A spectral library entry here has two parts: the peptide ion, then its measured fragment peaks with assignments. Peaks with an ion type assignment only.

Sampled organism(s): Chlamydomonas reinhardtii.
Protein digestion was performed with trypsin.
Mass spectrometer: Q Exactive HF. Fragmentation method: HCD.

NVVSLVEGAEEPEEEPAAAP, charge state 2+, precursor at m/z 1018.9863
BEGIN PEAKS
169.097  65 "y2-H2O+"
186.123  28 "a2+"
187.107  56 "y2+"
214.118  50 "b2+"
227.102  18 "EP internal"
240.134  100 "y3-H2O+"
259.092  16 "EE internal"
311.171  68 "y4-H2O+"
313.187  36 "b3+"
356.145  36 "EEP internal"
382.207  24 "b4-H2O+"
400.219  17 "b4+"
426.235  25 "y5+"
485.187  65 "EEPE internal"
495.291  60 "b5-H2O+"
513.302  29 "b5+"
594.361  10 "b6-H2O+"
595.348  12 "b6-NH3+"
612.370  42 "b6+"
653.272  16 "PEEEPA internal"
741.412  19 "b7+"
795.351  32 "y8-H2O+"
798.437  13 "b8+"
869.472  29 "b9+"
998.513  26 "b10+"
1127.555  36 "b11+"
1611.739  10 "b15+"
END PEAKS
Posterior probability: 0.99

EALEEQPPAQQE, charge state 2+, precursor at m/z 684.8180
BEGIN PEAKS
148.060  7 "y1+"
173.092  4 "a2+"
183.077  4 "b2-H2O+"
201.087  17 "b2+"
243.133  13 "LE internal"
258.108  32 "y2-H2O+"
259.091  25 "y2-NH3+"
266.149  8 "PPA internal"
276.118  11 "y2+"
296.160  9 "b3-H2O+"
297.156  12 "PAQ internal"
314.171  9 "b3+"
372.176  7 "LEE internal"
386.166  8 "y3-H2O+"
387.150  12 "y3-NH3+"
394.207  27 "QPPA internal"
425.205  10 "b4-H2O+"
443.212  8 "b4+"
522.266  14 "PPAQQ internal"
554.247  5 "b5-H2O+"
555.240  4 "y5-NH3+"
651.307  4 "y6-H2O+"
652.293  19 "y6-NH3+"
669.319  100 "y6+"
700.314  8 "b6+"
779.358  5 "b7-H2O+"
965.456  3 "b9+"
END PEAKS
Posterior probability: 0.99